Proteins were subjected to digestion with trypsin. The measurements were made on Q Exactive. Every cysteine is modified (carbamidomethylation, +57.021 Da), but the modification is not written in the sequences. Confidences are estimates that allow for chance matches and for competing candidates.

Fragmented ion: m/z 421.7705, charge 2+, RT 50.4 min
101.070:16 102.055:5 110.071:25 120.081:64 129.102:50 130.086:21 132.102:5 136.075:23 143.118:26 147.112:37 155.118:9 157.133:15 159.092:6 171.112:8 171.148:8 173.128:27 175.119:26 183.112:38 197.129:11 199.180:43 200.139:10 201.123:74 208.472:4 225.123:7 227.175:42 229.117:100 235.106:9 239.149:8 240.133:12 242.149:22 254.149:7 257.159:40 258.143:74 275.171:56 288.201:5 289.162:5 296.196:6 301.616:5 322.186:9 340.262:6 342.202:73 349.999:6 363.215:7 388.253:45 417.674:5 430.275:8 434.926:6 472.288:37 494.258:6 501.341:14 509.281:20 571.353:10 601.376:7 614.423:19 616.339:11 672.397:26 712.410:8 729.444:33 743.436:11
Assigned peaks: y1 +K = 147.112, y2 +Q = 275.171, y3 +I = 388.253, y4 +L = 501.341, y5 +L = 614.423, y6 +D = 729.444, b2 +LD = 229.117, b3 +L = 342.202, y1-H2O = 129.102, y1-NH3 = 130.086, y2-H2O = 257.159, y2-NH3 = 258.143, a2 = 201.123, internal LL-CO = 199.180, internal LL = 227.175, internal IQ = 242.149, imm Q = 101.070
Proposed peptide: LDLLIQK
Confidence: 95%
Modified residues: none | Chemical formula: C39H71N9O11 | Monoisotopic mass: 841.5273 Da | Bonds covered: 6 of 6 | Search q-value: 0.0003 | Measured neutral mass: 841.526 Da | Residues whose order the peaks leave open: none